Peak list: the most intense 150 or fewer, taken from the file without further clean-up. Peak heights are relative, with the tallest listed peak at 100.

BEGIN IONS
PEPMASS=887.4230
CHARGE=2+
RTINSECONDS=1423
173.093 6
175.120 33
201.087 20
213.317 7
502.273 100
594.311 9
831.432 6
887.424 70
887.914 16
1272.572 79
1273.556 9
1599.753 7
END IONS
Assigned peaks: 173.093 = a2 | 175.120 = y1 | 201.087 = b2 | 502.273 = y4 | 594.311 = y10++ | 831.432 = y7 | 887.424 = precursor++ | 1272.572 = b12
Peptide call: AEAEADAERITDQAQR, 90%
PTMs: none | Formula: C70H116N24O30 | Theoretical neutral mass: 1772.8289 Da | Matched intensity: 89% | Measured neutral mass: 1772.831 Da | Order not fixed by the main ion series: A1-E2, A3-D6, A7-R9, I10-D12, Q13-Q15

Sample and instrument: The sample is from Microbacterium sp. Conditions of this sample: strain: HG3. Protease used: trypsin. Mass spectrometer used: Q Exactive HF.